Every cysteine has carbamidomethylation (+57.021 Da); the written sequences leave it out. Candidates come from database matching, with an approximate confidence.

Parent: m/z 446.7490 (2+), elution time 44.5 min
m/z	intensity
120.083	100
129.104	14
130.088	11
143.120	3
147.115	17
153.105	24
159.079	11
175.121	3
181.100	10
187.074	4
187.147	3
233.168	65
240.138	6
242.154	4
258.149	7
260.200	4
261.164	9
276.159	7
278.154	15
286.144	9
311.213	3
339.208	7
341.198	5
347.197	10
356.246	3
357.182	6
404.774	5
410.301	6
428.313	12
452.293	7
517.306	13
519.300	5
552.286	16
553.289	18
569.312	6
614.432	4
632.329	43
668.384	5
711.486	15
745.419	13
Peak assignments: y1 = 147.12 | y2 = 276.16 | y3 = 347.20 | y5 = 517.31 | y6 = 632.33 | y7 = 745.42 | b2 = 261.16 | y1-H2O = 129.10 | y1-NH3 = 130.09 | y2-H2O = 258.15 | a2 = 233.17 | internal GLA = 242.15 | internal LDG = 286.14 | internal DGLA = 357.18 | imm F = 120.08
First choice: FLDGLAEK
Confidence in the match: 99%
Mods: none | Precursor mass error: +14.8 ppm | Cleavages seen: 6 of 7 | Neutral mass: 891.483 Da

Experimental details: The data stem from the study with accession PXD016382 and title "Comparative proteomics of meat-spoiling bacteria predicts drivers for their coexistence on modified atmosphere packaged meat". Sample details: material: bacterial cells; medium: meat simulation medium; time: exponential growth phase. Enzyme: trypsin. MS2 spectra: HCD, acquired on Q Exactive HF-X.